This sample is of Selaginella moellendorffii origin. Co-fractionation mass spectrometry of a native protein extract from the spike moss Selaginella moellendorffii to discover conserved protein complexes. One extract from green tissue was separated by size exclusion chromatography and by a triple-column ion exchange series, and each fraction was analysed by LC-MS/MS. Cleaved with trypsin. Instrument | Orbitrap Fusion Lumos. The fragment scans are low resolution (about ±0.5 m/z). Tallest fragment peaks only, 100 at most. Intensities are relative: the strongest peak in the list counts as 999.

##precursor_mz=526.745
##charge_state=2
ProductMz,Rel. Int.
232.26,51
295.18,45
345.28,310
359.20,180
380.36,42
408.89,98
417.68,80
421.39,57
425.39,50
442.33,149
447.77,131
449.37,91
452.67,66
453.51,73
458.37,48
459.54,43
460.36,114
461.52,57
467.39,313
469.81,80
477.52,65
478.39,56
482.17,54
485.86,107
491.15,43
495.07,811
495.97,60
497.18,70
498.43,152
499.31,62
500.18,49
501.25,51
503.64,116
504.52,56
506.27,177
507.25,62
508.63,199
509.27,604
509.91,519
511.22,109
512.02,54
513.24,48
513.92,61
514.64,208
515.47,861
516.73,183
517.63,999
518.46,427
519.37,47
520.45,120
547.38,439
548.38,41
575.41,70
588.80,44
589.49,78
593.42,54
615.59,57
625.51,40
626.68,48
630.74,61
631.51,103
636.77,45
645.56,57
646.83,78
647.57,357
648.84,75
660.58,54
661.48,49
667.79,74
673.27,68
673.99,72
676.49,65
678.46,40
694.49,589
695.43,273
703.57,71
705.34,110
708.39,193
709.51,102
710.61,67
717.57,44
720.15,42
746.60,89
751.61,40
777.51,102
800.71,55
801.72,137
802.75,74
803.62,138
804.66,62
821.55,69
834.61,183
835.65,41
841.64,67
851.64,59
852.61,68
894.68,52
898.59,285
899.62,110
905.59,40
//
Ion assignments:
- 232.26: y2
- 345.28: y3
- 460.36: y4
- 547.38: y5
- 694.49: y6
- 898.59: y8
- 498.43: y9^2
- 359.20: b4
- 506.27: b5
- 708.39: b7
- 442.33: y4-H2O
- 676.49: y6-H2O
- 517.63: precursor-H2O^2
- 507.25: b5 M+1
- 548.38: y5 M+1
- 695.43: y6 M+1
- 709.51: b7 M+1
- 899.62: y8 M+1
Possible identities: {"GPGM(ox)FSDIGR": "99%"}
Modifications: oxidation on M4
Chemical formula: C44H69N13O15S
Monoisotopic mass: 1051.4757 Da
Intensity explained: 31%
Bonds covered: 7 of 9
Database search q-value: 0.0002
Species: Selaginella moellendorffii
Residues the ladder does not order: G3-M4, G9-R10